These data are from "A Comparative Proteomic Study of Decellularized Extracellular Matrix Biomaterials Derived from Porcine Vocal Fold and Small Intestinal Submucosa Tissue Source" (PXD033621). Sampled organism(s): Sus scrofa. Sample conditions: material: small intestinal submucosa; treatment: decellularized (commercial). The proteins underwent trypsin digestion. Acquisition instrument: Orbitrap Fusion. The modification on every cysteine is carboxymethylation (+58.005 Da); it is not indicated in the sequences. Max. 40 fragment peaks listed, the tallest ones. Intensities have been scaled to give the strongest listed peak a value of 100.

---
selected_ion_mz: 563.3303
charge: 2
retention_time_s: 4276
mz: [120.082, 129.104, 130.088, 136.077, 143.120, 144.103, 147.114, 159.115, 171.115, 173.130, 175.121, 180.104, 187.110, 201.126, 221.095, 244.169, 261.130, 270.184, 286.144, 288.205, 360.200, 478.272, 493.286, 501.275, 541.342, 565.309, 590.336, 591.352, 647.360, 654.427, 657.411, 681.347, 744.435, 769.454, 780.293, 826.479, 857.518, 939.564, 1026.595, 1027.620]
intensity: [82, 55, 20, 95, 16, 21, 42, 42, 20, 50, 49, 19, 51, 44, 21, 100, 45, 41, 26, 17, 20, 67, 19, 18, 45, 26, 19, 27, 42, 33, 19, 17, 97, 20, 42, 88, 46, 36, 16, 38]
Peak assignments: 147.114 -> y1 | 244.169 -> y2 | 541.342 -> y5 | 654.427 -> y6 | 769.454 -> y7 | 826.479 -> y8 | 939.564 -> y9 | 1026.595 -> y10 | 187.110 -> b2 | 129.104 -> y1-18 | 130.088 -> y1-17 | 159.115 -> a2 | 286.144 -> int. LGD
Match: VSLGDLPTVPK
Confidence in the match: secure, 99%
Next best: none found
PTMs: none
Calculated monoisotopic mass: 1124.6441 Da
Precursor error: +1.7 ppm
Matched intensity: 36%
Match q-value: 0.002
Measured neutral mass: 1124.646 Da
Stretches of unproven order: P7-V9